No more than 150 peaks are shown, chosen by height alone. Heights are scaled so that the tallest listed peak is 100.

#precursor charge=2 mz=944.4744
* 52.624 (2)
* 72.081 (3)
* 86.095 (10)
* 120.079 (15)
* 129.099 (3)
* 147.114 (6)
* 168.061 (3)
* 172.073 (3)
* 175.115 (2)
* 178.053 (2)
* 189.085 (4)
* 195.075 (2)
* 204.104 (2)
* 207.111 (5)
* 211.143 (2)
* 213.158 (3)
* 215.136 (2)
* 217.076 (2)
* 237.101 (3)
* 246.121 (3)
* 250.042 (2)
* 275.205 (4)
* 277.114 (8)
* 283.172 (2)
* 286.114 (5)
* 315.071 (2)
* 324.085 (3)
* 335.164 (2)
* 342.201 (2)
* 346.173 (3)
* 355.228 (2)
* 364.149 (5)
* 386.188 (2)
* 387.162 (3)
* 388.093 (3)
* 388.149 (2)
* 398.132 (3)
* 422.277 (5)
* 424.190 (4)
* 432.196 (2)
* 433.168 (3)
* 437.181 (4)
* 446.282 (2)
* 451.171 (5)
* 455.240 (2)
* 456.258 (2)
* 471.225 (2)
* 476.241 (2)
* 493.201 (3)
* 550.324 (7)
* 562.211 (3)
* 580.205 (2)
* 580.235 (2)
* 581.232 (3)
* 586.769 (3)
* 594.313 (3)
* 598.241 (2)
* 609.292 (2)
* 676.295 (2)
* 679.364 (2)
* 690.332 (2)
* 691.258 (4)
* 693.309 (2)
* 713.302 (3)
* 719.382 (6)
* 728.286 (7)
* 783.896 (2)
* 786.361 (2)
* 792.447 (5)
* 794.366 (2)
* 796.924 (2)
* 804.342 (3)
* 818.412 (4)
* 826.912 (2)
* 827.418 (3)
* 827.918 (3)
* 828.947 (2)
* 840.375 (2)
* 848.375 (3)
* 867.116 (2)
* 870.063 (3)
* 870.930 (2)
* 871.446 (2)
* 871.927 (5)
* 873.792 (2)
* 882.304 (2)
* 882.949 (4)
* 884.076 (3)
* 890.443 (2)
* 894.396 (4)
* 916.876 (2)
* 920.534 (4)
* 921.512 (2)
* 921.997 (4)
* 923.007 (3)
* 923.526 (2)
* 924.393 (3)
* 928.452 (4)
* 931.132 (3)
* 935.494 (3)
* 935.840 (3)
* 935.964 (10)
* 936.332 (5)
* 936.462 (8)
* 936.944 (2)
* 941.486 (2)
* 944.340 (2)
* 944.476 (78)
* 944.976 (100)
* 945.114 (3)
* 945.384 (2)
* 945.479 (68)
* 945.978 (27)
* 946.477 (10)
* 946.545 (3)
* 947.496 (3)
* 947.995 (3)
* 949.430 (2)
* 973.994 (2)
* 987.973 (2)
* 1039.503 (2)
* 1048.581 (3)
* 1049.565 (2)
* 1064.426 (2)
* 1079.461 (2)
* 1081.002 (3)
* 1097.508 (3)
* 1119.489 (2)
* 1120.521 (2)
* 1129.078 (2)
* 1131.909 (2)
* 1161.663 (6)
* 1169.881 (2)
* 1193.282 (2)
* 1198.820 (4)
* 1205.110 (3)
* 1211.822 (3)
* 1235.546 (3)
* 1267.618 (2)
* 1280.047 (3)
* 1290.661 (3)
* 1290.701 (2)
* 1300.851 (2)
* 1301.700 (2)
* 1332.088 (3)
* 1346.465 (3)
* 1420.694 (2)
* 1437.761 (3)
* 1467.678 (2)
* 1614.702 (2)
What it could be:
1. FSSEFELQQLEQFKK: firm
Elemental formula: C87H130N20O27 | Theoretical neutral mass: 1886.9414 Da | Mass error: -3.8 ppm | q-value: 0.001 | Neutral mass: 1886.934 Da | Stretches of unproven order: none
Ion assignments:
ion	m/z
imm(L/I)	86.095
imm(F)	120.079
y(1)-H2O	129.099
y(1)	147.114
a(2)	207.111
y(2)	275.205
internal SEF	364.149
y(3)	422.277
b(4)-H2O	433.168
b(4)	451.171
y(4)	550.324
b(5)-H2O	580.235
b(5)	598.241
y(5)	679.364
y(11)++	719.382
y(12)++	783.896
y(6)	792.447
y(13)-H2O++	818.412
y(13)++	827.418
y(13)++ M+1	827.918
b(7)	840.375
y(14)++	870.930
y(7)	920.534
p-NH3++	935.964
p-NH3++ M+1	936.462
y(8)	1048.581
b(9)-NH3	1079.461
y(9)	1161.663
y(10)	1290.701
y(11)	1437.761

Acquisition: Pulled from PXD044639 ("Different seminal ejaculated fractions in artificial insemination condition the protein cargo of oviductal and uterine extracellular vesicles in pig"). Biological source: Sus scrofa domesticus. The sample: strain: Large White x Landrace crossbred sows; time: day 6 after onset of estrus or insemination; method: Agilent 6550 Q-TOF, reversed-phase C18, positive ESI, auto MS/MS. Cleavage enzyme: trypsin. Fragmentation = CID.